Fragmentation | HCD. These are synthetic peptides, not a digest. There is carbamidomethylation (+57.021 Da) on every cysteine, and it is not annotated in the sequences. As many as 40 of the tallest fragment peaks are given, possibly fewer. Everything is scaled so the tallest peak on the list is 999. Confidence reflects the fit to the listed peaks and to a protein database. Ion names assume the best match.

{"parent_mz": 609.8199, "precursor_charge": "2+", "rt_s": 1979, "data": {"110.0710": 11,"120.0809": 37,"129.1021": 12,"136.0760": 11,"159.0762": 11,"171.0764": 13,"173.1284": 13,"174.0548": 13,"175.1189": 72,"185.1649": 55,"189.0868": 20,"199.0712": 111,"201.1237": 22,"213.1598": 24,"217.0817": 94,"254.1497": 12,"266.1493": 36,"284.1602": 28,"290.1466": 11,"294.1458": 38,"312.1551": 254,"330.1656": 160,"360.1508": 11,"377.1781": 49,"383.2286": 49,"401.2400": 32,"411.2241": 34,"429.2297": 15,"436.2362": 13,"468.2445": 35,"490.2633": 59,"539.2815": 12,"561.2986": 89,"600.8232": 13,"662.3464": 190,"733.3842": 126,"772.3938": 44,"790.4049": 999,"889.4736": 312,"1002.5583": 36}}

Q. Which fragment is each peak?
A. y1 +R at 175.1189, y2 +D at 290.1466, y3 +S at 377.1781, y4 +L at 490.2633, y5 +A at 561.2986, y6 +T at 662.3464, y7 +A at 733.3842, y8 +G at 790.4049, y9 +V at 889.4736, y10 +L at 1002.5583, b2 +ES at 217.0817, b3 +L at 330.1656, b4 +V at 429.2297, y3-NH3 at 360.1508, y8-H2O at 772.3938, y9-H2O²⁺ at 436.2362, b2-H2O at 199.0712, b3-H2O at 312.1551, b4-H2O at 411.2241, b5-H2O at 468.2445, b6-H2O at 539.2815, a2 at 189.0868, a4 at 401.2400, int SL-CO at 173.1284, int LV-CO at 185.1649, int SL at 201.1237, int LV at 213.1598

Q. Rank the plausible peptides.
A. ESLVGATALSDR
How sure: 0.99

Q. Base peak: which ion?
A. m/z 790.4049 represents y8, namely the last 8 residues (GATALSDR), charge 1+.

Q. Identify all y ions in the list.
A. y1, y2, y3, y4, y5, y6, y7, y8, y9 and y10.

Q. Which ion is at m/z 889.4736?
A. The signal at m/z 889.4736 is annotated y9: the last 9 residues (VGATALSDR), charge 1+.